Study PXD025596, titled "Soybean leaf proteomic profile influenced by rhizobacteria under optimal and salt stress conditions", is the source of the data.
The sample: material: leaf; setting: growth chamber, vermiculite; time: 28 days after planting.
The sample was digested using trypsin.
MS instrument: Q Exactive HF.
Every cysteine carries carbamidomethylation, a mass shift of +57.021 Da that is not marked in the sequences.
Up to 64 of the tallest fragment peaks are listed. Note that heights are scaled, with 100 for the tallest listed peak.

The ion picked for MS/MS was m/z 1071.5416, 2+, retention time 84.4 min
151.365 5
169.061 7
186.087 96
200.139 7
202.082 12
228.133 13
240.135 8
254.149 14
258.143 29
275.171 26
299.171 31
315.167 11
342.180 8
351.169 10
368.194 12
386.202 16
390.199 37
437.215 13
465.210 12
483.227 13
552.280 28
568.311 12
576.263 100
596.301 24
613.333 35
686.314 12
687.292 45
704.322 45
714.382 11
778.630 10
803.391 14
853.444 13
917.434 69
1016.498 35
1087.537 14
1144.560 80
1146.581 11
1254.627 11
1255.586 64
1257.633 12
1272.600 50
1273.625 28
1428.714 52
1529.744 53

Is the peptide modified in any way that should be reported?
No modification to report.

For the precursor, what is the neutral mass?
Take the m/z, subtract 1.00728, multiply what remains by 2, and you get 2141.069 Da.

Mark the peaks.
275.171 y2 +QK, 390.199 y3 +D, 576.263 y5 +GE, 704.322 y6 +Q, 803.391 y7 +V, 917.434 y8 +N, 1016.498 y9 +V, 1087.537 y10 +A, 1144.560 y11 +G, 1428.714 y14 +GVQ, 1529.744 y15 +T, 186.087 b2 +AN, 299.171 b3 +I, 386.202 b4 +S, 613.333 b6 +NL, 714.382 b7 +T, 258.143 y2-NH3, 686.314 y6-H2O, 687.292 y6-NH3, 1255.586 y12-NH3, 169.061 b2-NH3, 368.194 b4-H2O, 596.301 b6-NH3, 853.444 b9-NH3, 200.139 internal NI-CO, 202.082 internal SN, 228.133 internal NI, 315.167 internal NIS, 342.180 internal NVQ

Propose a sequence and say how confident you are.
ANISNLTGVQGAVNVQGEDQK
Confidence: secure, 99%